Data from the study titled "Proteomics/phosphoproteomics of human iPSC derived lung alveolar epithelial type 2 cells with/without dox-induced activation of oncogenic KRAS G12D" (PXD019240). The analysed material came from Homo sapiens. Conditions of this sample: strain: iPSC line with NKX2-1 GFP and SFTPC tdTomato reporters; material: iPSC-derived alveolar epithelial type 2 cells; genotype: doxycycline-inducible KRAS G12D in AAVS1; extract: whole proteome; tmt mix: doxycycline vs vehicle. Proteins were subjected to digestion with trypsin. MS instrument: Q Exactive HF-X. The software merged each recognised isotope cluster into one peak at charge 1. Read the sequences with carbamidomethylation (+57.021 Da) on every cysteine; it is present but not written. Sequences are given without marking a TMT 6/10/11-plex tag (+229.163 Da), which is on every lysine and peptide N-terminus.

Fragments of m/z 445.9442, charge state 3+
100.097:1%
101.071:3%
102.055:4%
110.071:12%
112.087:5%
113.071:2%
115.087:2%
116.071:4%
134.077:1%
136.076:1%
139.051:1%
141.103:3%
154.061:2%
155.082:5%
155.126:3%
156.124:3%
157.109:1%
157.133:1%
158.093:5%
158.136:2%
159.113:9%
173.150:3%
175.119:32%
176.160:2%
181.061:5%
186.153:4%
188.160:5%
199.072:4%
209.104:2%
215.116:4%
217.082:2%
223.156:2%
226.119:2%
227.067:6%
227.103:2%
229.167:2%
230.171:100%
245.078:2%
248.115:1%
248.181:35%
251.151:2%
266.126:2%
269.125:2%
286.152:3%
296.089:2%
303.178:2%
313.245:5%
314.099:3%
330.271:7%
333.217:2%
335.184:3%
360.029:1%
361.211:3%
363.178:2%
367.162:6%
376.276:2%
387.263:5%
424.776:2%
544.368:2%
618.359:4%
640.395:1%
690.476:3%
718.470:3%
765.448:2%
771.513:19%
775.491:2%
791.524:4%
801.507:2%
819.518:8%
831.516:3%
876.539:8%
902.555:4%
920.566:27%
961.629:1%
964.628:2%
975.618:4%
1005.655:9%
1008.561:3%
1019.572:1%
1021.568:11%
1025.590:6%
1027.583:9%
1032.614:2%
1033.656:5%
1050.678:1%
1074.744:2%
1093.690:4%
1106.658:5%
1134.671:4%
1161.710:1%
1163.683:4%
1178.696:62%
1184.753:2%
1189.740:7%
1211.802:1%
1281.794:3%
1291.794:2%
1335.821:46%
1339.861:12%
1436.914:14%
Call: MKTTIQR [0.99]
Modified residues: only the fixed ones
Molecular formula: C52[13C]8H108N14[15N]2O15S
Error: -0.2 ppm
Share of listed intensity explained: 42%
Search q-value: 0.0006
Protein match: ATP-dependent 6-phosphofructokinase, platelet type (PFKP, Q01813)
Location: 626-632
Assigned peaks: 101.071: immonium Q, 112.087: immonium R-17, 157.109: y1-18, 158.093: y1-17, 175.119: y1, 230.171: cleaved tag, 286.152: y2-17, 303.178: y2, 333.217: a1, 361.211: b1, 618.359: y5, 690.476: a2, 718.470: b2, 791.524: a3, 801.507: b3-18, 819.518: b3, 902.555: b4-18, 920.566: b4, 975.618: y6, 1005.655: a5, 1033.656: b5, 1161.710: b6, 1335.821: parent